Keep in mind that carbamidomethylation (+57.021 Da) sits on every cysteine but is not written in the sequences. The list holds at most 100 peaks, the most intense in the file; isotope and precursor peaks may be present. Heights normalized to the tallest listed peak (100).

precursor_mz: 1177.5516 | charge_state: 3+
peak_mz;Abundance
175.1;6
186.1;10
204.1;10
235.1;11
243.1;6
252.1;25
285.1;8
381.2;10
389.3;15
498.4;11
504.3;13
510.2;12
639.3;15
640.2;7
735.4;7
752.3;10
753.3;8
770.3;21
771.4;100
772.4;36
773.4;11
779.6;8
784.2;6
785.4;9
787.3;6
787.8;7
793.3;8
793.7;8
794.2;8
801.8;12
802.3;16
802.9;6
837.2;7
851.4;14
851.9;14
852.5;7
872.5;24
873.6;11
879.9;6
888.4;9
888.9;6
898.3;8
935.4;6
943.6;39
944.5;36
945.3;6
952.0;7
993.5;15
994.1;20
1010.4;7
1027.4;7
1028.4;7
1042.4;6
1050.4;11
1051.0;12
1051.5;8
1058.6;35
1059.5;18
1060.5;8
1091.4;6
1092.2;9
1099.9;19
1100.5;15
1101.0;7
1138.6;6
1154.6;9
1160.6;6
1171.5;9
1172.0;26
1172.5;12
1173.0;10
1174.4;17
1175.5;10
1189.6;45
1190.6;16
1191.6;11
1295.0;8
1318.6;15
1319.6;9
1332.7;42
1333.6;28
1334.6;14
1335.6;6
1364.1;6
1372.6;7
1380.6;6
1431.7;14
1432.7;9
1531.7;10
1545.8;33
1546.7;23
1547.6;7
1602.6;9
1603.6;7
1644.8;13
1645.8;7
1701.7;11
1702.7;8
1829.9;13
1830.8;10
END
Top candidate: NHEEEMKEFSNQVVGQVNVE(+14.02)MDATPGIDLTR 0.90
Modifications: methylation on E20
Elemental formula: C148H236N42O54S2
Monoisotopic mass: 3529.6453 Da
Share of listed intensity explained: 63%
Bonds covered: 23 of 30
Stretches of unproven order: N1-H2, S10-V13, P25-I27, L29-T30
Peak annotations: 175.1 y1, 235.1 b2-NH3, 252.1 b2, 381.2 b3, 389.3 y3, 504.3 y4, 510.2 b4, 639.3 b5, 640.2 b5 isotope, 752.3 b6-H2O or b12 2+, 770.3 b6, 771.4 y7, 772.4 y7 isotope, 802.3 b13 2+, 851.4 b14 2+, 872.5 y8, 873.6 y8 isotope, 879.9 b15 2+, 898.3 b7, 943.6 y9, 993.5 b17 2+, 1010.4 b8-NH3, 1027.4 b8, 1050.4 b18 2+, 1058.6 y10, 1059.5 y10 isotope, 1099.9 b19 2+, 1172.5 y11-NH3, 1174.4 b9, 1175.5 b9 isotope, 1189.6 y11, 1190.6 y11 isotope, 1332.7 y12, 1333.6 y12 isotope, 1380.6 b24 2+, 1431.7 y13, 1432.7 y13 isotope, 1545.8 y14, 1546.7 y14 isotope, 1602.6 b13, 1603.6 b13 isotope, 1644.8 y15, 1645.8 y15 isotope, 1701.7 b14, 1702.7 b14 isotope, 1829.9 y17, 1830.8 y17 isotope

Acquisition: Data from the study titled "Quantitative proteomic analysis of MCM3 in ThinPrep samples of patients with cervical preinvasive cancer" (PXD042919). Sample species: Homo sapiens. Sample details: material: cervical cytology cells (ThinPrep liquid-based sample); method: Orbitrap Fusion, DDA. Peptides were produced with trypsin as the protease. Fragments were measured at unit resolution, so match them within 0.5 m/z.